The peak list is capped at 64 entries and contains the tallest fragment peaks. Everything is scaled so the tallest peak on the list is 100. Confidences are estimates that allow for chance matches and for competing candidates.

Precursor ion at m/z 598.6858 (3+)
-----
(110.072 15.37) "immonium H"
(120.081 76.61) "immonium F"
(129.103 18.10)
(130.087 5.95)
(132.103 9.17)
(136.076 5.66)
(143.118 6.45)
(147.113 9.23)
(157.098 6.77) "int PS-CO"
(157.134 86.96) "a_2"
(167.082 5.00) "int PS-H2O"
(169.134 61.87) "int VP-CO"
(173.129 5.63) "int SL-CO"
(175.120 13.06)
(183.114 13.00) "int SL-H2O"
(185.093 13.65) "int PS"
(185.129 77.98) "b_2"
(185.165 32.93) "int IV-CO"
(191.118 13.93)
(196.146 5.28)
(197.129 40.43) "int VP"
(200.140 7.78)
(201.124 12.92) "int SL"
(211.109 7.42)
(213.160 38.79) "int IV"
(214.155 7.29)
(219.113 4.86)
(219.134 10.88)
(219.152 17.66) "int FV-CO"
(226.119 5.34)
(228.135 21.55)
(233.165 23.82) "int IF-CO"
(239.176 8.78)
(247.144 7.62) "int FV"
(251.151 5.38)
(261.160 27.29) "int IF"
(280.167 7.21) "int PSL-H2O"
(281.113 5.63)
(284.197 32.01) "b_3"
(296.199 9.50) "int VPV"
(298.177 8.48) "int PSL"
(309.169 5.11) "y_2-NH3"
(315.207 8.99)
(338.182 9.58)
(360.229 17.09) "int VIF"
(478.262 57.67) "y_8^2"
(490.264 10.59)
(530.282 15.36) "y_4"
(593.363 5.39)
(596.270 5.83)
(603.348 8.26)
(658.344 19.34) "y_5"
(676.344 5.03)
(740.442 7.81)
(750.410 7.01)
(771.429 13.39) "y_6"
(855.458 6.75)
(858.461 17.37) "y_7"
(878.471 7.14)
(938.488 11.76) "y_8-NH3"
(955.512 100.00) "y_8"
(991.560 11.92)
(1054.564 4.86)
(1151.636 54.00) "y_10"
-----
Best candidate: AIVIFVPVPSLQGFHR(+14.02) (confidence 40%) / something unlisted (confidence 60%)

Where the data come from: The sample was obtained from Neurospora crassa. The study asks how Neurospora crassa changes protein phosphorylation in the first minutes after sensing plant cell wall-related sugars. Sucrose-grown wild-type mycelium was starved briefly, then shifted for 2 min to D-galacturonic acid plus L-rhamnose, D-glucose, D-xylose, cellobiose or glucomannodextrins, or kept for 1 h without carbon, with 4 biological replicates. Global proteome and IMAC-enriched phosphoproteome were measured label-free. Sample conditions: strain: FGSC 2489; genotype: wild type; medium: Vogel's salts, pre-grown on 2% sucrose; treatment: cellobiose; dose: 0.5%; time: 2 minute. The protein sample was treated with trypsin for digestion. Recorded on Q Exactive.